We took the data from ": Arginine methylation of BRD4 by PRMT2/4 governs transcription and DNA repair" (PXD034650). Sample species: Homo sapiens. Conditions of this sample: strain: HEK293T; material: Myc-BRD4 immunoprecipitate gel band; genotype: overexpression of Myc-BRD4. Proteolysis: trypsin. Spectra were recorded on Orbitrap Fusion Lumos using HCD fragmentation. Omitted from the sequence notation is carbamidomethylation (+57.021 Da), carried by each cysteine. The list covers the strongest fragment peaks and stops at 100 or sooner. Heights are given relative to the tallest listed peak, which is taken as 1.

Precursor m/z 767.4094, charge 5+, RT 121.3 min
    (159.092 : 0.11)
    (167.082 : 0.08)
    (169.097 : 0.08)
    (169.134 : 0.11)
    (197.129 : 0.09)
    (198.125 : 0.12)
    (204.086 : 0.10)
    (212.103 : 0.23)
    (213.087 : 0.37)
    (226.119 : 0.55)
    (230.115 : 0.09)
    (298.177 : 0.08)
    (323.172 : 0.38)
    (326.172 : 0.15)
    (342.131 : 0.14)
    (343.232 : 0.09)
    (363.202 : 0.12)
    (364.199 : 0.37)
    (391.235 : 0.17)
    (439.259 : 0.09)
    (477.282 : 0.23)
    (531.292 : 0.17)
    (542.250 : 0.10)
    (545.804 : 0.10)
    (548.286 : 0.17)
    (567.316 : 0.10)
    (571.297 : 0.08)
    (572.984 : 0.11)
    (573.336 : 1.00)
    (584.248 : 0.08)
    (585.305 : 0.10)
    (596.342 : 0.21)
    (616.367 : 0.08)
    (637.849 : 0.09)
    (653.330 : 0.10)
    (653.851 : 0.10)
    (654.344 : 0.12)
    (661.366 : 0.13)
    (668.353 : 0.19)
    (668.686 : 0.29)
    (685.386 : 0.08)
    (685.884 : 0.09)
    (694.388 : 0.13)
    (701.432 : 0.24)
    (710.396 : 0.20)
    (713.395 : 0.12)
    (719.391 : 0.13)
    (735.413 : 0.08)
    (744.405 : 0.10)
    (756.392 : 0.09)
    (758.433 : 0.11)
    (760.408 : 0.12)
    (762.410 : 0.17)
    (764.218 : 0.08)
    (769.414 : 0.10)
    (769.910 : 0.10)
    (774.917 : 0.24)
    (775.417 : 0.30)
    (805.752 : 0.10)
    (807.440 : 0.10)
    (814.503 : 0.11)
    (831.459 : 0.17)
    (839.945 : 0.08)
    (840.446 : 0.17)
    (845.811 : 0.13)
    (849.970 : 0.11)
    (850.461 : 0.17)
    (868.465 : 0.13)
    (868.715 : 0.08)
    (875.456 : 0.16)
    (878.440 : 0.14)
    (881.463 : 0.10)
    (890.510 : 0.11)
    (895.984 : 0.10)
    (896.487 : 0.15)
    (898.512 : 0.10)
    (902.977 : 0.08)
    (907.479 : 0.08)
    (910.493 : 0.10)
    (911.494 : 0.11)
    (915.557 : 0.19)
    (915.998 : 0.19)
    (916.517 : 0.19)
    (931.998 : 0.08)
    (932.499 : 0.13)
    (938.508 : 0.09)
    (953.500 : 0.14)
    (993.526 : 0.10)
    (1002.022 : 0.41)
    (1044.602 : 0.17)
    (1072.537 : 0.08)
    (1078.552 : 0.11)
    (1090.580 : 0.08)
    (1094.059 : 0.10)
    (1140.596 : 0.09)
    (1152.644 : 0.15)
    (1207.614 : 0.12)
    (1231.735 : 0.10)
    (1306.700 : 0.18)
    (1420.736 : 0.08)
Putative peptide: (fo)-VVHIIQSREPSLKNSNPDEIEIDFETLKPSTLR, fairly high, 85%; none of these, very low, 15%
Calculated mass: 3832.0007 Da; Explained intensity: 53%; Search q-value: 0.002; Protein: Bromodomain-containing protein 4 (BRD4, O60885); Organism: Homo sapiens; Precursor neutral mass: 3832.011 Da; Residues whose order the peaks leave open: V1-H3, I5-E9, P10-S11, N14-S15, P29-R33
Fragment annotation:
- int. NP, 212.103
- int. PD, 213.087
- int. PSL, 298.177
- int. PDE, 342.131
- int. TLK, 343.232
- b3, 364.199
- b4, 477.282
- b9(2+), 545.804
- b15(3+), 572.984
- y5, 573.336
- y10(2+), 596.342
- b11(2+), 637.849
- y11(2+), 653.851
- y17(3+), 668.353
- y17(3+) isotope, 668.686
- b12-18(2+), 685.386
- b12-17(2+), 685.884
- b12(2+), 694.388
- y6, 701.432
- y12(2+), 710.396
- b13(2+), 758.433
- b20(3+), 762.410
- y13(2+), 774.917
- y13(2+) isotope, 775.417
- y7, 814.503
- y14(2+), 831.459
- b15-18(2+), 849.970
- b15-17(2+), 850.461
- b23(3+), 881.463
- y15(2+), 895.984
- y15(2+) isotope, 896.487
- b16-17(2+), 907.479
- y8, 915.557
- b16(2+), 915.998
- y16(2+), 953.500
- y17-17(2+), 993.526
- y17(2+), 1002.022
- y9, 1044.602
- b9, 1090.580
- y19-17(2+), 1094.059
- b21(2+), 1207.614
- y11, 1306.700